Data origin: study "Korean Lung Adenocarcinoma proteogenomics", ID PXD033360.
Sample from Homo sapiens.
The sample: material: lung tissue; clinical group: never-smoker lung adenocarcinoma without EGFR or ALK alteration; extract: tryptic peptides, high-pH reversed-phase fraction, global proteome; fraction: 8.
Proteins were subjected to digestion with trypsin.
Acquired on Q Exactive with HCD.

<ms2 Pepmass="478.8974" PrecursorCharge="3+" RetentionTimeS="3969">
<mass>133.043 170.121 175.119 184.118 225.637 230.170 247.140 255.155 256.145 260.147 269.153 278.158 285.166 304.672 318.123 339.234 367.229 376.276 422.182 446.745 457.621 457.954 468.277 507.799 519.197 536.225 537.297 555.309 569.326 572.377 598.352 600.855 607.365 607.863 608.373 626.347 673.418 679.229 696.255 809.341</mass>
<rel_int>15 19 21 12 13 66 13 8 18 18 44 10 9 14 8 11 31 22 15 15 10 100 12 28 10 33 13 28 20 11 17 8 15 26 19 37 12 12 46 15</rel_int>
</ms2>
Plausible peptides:
1. [TMT6plex]-HTSALC[Carbamidomethyl]NSC[Carbamidomethyl]R (confidence 99%)
Formula: C53[13C]4H96N19[15N]O19S2
Theoretical neutral mass: 1433.6707 Da
Organism: Homo sapiens
Residues the ladder does not order: S8-C9
Fragment annotation: 230.170 is tag ion, 696.255 is y5, 269.153 is b3-H2O++, 626.347 is b4, 536.225 is y4, 367.229 is b1, 555.309 is b3, 175.119 is y1, 598.352 is a4, 133.043 is immonium C(cam), 422.182 is y3, 809.341 is y6, 304.672 is b4-H2O++, 537.297 is b3-H2O, 225.637 is b2-H2O++, 679.229 is y5-NH3, 184.118 is b1++, 468.277 is b2, 339.234 is a1, 519.197 is y4-NH3, 278.158 is b3++, 318.123 is y2-NH3